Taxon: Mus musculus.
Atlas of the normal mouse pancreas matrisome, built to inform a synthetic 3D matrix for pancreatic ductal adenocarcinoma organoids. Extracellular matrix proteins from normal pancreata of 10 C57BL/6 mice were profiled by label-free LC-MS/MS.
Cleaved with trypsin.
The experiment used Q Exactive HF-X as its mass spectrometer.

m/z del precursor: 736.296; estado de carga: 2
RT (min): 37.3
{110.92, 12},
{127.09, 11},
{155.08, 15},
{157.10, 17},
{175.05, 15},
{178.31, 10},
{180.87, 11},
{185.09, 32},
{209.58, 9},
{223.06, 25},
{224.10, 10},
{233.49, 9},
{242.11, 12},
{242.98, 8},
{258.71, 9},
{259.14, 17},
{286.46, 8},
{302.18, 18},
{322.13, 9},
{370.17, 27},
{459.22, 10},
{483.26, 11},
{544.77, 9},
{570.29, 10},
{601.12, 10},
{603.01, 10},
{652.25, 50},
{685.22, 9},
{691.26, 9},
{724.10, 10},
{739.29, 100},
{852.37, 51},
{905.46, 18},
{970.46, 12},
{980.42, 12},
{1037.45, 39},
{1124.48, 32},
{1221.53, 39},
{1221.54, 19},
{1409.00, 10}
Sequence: TC[Methylthio]PSGQISPSC[Methylthio]GSR
Reliability: 99%
Next best: none in contention
Matched intensity: 62%
Cleavages seen: 7 of 13
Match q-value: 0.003
Protein: Fibrillin-1 (Fbn1, Q61554)
Residues: 101-114
Taxon: Mus musculus
Measured neutral mass: 1470.577 Da
Termini: one end was not made by the enzyme
Stretches of unproven order: T1-C2, P9-R14
Peak assignments: 157.10 (int. PS-CO) | 185.09 (int. PS) | 223.06 (a2) | 224.10 (int. PSG-H2O) | 242.11 (int. PSG) | 370.17 (int. PSGQ) | 483.26 (int. PSGQI) | 570.29 (int. PSGQIS) | 652.25 (y6) | 739.29 (y7) | 852.37 (y8) | 980.42 (y9) | 1037.45 (y10) | 1124.48 (y11) | 1221.53 (y12)